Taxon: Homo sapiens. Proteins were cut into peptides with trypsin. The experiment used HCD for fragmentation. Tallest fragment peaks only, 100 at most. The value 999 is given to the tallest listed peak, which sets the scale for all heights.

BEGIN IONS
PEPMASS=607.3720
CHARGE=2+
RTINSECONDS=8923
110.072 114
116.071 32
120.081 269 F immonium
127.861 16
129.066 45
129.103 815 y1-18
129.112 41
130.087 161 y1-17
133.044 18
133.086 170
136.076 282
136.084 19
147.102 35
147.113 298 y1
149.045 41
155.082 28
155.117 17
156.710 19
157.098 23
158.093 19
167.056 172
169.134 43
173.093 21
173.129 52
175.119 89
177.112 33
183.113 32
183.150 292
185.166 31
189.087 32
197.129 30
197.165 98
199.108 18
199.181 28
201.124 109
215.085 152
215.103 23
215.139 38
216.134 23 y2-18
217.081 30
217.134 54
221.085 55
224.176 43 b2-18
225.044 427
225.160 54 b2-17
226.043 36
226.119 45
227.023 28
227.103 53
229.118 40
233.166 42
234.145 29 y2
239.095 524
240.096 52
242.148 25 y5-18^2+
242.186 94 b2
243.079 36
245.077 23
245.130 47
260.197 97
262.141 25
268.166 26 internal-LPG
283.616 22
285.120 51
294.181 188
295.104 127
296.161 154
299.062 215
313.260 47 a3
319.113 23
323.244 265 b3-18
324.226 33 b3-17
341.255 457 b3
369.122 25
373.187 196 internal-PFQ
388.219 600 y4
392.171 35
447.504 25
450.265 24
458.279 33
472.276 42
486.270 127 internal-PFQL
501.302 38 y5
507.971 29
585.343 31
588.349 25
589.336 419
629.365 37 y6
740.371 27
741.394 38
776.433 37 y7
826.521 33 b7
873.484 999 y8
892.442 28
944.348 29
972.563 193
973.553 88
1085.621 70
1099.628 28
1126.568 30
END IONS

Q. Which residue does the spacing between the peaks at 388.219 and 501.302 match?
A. With a residue mass of 113.084, leucine or isoleucine (L/I) matches the gap of 113.083.

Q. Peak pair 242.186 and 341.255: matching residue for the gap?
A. The gap amounts to 99.069; the matching residue is valine (V) at residue mass 99.068.

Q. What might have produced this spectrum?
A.
1. KLVPFQLPGSK (secure)

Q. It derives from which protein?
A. Chondroitin sulfate synthase 1 (CHSY1, Q86X52), residues 513 to 523.

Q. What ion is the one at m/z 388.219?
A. The annotation at m/z 388.219 is y4, which stands for the last 4 residues (PGSK), charge 1+.

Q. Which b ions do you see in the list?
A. b2, b3 and b7.